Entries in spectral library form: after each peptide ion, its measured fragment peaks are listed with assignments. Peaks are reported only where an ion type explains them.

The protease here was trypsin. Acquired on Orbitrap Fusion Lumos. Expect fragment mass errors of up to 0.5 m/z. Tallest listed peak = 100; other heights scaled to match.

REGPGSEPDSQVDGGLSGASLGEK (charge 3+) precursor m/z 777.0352
129.1 11 a(1) or y(1)-H2O
147.1 12 y(1)
286.1 14 b(2)
331.2 7 y(7)^2
333.2 30 y(3)
343.1 15 b(3)
428.3 20 y(4)-H2O
446.3 22 y(4)
533.3 22 y(5)
584.3 13 b(6)
620.2 16 b(12)^2
661.3 34 y(7)
685.4 35 a(7)
713.3 100 b(7)
714.3 14 b(7) isotope
748.3 47 y(8)
749.5 10 y(8) isotope
861.4 10 y(9)
918.5 19 y(10)
925.3 22 b(9)
975.4 21 y(11)
Confidence in the match: confident, 99%

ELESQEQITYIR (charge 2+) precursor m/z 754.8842
102.1 23 a(1)
158.2 4 y(1)-NH3
175.1 33 y(1)
215.1 100 a(2)
225.1 37 b(2)-H2O
243.1 36 b(2)
271.1 10 y(2)-NH3
288.3 23 y(2)
354.2 18 b(3)-H2O
372.1 10 b(3)
434.2 5 y(3)-NH3
441.2 6 b(4)-H2O
451.2 39 y(3)
516.8 8 y(8)-H2O^2
534.2 3 y(4)-H2O
535.2 6 y(4)-NH3
552.3 88 y(4)
665.3 54 y(5)
698.2 8 b(6)-H2O
775.4 4 y(6)-H2O
776.4 9 y(6)-NH3
793.4 71 y(6)
904.5 7 y(7)-H2O
922.5 61 y(7)
1050.5 4 y(8)
1137.6 7 y(9)
Confidence in the match: confident, 99%